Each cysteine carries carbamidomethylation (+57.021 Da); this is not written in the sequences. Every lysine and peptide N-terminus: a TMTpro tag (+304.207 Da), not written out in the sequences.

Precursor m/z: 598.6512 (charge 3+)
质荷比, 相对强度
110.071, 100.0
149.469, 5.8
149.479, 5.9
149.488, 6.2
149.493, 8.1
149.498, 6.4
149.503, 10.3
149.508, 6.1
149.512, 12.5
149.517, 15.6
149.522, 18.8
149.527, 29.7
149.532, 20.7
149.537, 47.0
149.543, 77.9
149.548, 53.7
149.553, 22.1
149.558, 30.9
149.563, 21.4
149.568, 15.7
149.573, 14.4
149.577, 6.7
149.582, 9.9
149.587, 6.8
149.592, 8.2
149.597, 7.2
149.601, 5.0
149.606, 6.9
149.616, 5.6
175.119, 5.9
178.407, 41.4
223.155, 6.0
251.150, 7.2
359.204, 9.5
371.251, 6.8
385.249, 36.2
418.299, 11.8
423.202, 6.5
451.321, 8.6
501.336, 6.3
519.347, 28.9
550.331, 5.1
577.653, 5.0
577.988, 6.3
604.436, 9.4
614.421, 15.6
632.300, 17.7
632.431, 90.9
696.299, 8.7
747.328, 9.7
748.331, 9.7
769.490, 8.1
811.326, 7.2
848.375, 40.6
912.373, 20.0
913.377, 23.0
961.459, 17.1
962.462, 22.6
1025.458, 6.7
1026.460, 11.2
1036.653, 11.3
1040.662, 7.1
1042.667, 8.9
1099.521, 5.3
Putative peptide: ITLHITDASDM(ox)TR
Confidence in the match: 99%
Modifications: oxidation on M11; Elemental formula: C69[13C]7H129N19[15N]2O26S; Calculated mass: 1792.9314 Da; Precursor error: +0.2 ppm; Intensity explained: 43%; Measured neutral mass: 1792.932 Da; Residues the ladder does not order: A8-D10, M11-T12
Peak assignments: {"110.071": "Imm-H", "175.119": "y1", "359.204": "y3-CH4SO", "385.249": "b4++", "418.299": "b1", "423.202": "y3", "501.336": "b2-H2O", "519.347": "b2", "604.436": "a3", "614.421": "b3-H2O", "632.300": "y6-CH4SO", "632.431": "b3", "696.299": "y6", "747.328": "y7-CH4SO", "769.490": "b4", "811.326": "y7", "848.375": "y8-CH4SO", "912.373": "y8", "913.377": "y8 isotope", "961.459": "y9-CH4SO", "1025.458": "y9"}

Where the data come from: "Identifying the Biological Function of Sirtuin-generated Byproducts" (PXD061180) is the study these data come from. The sample under study is from Homo sapiens. Conditions of this sample: strain: HCT116; material: cell lysate; extract: soluble fraction after 48-58 °C heat gradient; multiplexed treatments: water control, O-acetyl-ADP-ribose, ADP-ribose, nicotinamide, NAD, AMP (1 mM each). Digest: trypsin. These are HCD spectra acquired on Orbitrap Fusion Lumos.